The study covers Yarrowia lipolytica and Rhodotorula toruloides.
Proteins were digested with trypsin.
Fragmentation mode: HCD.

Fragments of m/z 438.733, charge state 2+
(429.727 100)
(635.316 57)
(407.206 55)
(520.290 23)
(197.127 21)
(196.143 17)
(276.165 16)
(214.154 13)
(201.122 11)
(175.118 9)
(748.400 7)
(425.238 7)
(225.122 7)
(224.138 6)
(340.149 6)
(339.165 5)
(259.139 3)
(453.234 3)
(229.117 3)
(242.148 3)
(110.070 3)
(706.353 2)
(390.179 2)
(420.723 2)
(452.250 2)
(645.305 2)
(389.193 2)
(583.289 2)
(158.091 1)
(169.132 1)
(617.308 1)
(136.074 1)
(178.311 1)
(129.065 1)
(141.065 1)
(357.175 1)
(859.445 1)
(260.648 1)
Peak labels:
ion	m/z
y(1)-NH3	158.091
y(1)	175.118
internal-LD-CO	201.122
a(2)	214.154
b(2)-H2O	224.138
b(2)-NH3	225.122
internal-LD	229.117
b(2)	242.148
y(2)-NH3	259.139
y(4)++	260.648
y(2)	276.165
b(3)-H2O	339.165
b(3)-NH3	340.149
b(3)	357.175
y(3)-H2O	389.193
y(3)-NH3	390.179
y(3)	407.206
precursor-H2O++	429.727
b(4)-H2O	452.250
b(4)-NH3	453.234
y(4)	520.290
b(5)-H2O	583.289
y(5)-H2O	617.308
y(5)	635.316
y(6)	748.400
Proposed peptide: QLDIMTR
Certainty: 99%
Next best: none close
PTMs: none
Molecular formula: C36H65N11O12S
Matched intensity: 85%
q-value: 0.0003
Order not fixed by the main ion series: none